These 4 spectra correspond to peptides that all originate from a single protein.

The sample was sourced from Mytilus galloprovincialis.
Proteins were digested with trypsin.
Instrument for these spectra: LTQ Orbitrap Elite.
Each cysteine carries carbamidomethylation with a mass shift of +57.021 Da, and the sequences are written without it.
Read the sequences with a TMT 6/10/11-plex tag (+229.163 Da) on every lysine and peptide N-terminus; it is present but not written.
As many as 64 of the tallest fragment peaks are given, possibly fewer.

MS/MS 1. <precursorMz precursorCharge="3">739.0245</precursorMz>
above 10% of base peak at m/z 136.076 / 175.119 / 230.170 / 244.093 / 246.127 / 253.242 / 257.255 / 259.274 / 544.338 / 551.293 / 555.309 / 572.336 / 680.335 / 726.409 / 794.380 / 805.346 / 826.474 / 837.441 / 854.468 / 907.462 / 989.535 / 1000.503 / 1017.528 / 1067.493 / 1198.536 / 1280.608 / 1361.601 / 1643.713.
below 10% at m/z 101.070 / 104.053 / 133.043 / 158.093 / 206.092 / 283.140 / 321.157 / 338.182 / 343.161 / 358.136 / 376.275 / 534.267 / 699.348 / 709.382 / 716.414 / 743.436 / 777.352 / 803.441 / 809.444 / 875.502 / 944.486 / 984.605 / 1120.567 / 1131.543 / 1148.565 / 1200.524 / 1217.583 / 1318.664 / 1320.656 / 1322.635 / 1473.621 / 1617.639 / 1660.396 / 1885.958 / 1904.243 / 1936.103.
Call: RGEPGQYMCINENVYR
Chance of being right: 99%
Competing matches: none close
Marked peaks:
m/z 101.070: imm. Q
m/z 104.053: imm. M
m/z 133.043: imm. C(cam)
m/z 136.076: imm. Y
m/z 158.093: y(1)-NH3
m/z 175.119: y(1)
m/z 230.170: tag ion
m/z 244.093: internal NE
m/z 283.140: internal PGQ
m/z 321.157: y(2)-NH3
m/z 338.182: y(2)
m/z 343.161: internal ENV
m/z 358.136: internal NEN
m/z 534.267: y(4)-NH3
m/z 544.338: a(3)
m/z 551.293: y(4)
m/z 555.309: b(3)-NH3
m/z 572.336: b(3)
m/z 680.335: y(5)
m/z 709.382: b(5)-NH3
m/z 726.409: b(5)
m/z 777.352: y(6)-NH3
m/z 794.380: y(6)
m/z 826.474: a(6)
m/z 837.441: b(6)-NH3
m/z 854.468: b(6)
m/z 907.462: y(7)
m/z 989.535: a(7)
m/z 1000.503: b(7)-NH3
m/z 1017.528: b(7)
m/z 1067.493: y(8)
m/z 1131.543: b(8)-NH3
m/z 1148.565: b(8)
m/z 1198.536: y(9)
m/z 1361.601: y(10)

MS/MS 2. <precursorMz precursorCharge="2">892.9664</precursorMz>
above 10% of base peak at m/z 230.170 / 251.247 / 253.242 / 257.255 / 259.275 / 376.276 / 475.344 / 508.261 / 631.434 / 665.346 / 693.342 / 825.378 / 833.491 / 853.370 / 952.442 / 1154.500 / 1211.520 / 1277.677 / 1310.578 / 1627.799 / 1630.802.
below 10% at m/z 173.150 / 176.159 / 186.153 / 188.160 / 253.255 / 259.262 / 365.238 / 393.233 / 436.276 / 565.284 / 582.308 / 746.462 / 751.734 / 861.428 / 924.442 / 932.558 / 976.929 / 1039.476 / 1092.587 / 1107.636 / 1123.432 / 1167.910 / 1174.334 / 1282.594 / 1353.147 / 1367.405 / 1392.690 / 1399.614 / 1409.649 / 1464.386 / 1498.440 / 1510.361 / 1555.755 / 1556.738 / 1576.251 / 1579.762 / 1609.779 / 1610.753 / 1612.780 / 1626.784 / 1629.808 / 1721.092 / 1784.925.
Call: YDGQCVSDGVVK
Chance of being right: 99%
Competing matches: none close
Marked peaks:
m/z 230.170: tag ion
m/z 365.238: a(1)
m/z 376.276: y(1)
m/z 393.233: b(1)
m/z 475.344: y(2)
m/z 508.261: b(2)
m/z 565.284: b(3)
m/z 631.434: y(4)
m/z 665.346: a(4)
m/z 693.342: b(4)
m/z 746.462: y(5)
m/z 825.378: a(5)
m/z 833.491: y(6)
m/z 853.370: b(5)
m/z 924.442: a(6)
m/z 932.558: y(7)
m/z 952.442: b(6)
m/z 1039.476: b(7)
m/z 1092.587: y(8)
m/z 1154.500: b(8)
m/z 1211.520: b(9)
m/z 1277.677: y(10)
m/z 1282.594: a(10)
m/z 1310.578: b(10)
m/z 1392.690: y(11)
m/z 1409.649: b(11)
m/z 1784.925: prec

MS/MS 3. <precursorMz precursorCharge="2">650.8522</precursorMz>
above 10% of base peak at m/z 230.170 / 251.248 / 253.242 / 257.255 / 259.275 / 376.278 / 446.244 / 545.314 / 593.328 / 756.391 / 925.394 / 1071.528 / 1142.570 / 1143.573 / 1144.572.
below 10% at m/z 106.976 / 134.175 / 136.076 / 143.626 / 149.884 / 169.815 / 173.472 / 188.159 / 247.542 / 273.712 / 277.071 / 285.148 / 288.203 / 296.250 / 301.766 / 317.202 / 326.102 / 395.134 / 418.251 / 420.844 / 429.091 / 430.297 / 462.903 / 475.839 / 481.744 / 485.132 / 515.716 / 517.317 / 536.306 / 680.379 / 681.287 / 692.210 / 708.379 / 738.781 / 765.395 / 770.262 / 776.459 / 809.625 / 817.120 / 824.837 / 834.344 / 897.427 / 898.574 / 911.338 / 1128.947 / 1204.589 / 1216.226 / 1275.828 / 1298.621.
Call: SEVYGCK
Chance of being right: 99%
Competing matches: none close
Marked peaks:
m/z 136.076: imm. Y
m/z 230.170: tag ion
m/z 317.202: b(1)
m/z 376.278: y(1)
m/z 418.251: a(2)
m/z 446.244: b(2)
m/z 517.317: a(3)
m/z 536.306: y(2)
m/z 545.314: b(3)
m/z 593.328: y(3)
m/z 680.379: a(4)
m/z 708.379: b(4)
m/z 756.391: y(4)
m/z 765.395: b(5)

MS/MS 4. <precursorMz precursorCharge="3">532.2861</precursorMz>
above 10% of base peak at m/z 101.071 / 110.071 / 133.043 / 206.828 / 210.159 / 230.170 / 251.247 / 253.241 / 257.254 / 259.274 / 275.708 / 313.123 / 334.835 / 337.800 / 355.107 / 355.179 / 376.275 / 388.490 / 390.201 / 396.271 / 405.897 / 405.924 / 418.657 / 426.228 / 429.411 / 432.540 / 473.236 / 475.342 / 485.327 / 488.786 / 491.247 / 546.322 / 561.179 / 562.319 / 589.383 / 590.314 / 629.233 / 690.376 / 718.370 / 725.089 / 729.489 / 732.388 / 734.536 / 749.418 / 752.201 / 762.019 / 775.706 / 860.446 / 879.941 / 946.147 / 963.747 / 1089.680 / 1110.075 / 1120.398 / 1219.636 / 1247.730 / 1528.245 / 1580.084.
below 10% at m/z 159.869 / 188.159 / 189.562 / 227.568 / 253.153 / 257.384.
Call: CTVQQCNVK
Chance of being right: 99%
Competing matches: none close
Marked peaks:
m/z 101.071: imm. Q
m/z 133.043: imm. C(cam)
m/z 230.170: tag ion
m/z 376.275: y(1)
m/z 390.201: b(1)
m/z 473.236: b(2)-H2O
m/z 475.342: y(2)
m/z 491.247: b(2)
m/z 562.319: a(3)
m/z 589.383: y(3)
m/z 590.314: b(3)
m/z 690.376: a(4)
m/z 718.370: b(4)
m/z 732.388: y(4)-NH3
m/z 749.418: y(4)
m/z 860.446: y(5)-NH3

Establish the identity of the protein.
Uncharacterized protein (MGAL_10B061575, A0A8B6EA84).

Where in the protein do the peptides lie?
YDGQCVSDGVVK (71-82), RGEPGQYMCINENVYR (178-193), SEVYGCK (219-225), CTVQQCNVK (243-251).

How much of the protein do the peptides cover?
A total of 44 of 314 residues (14%).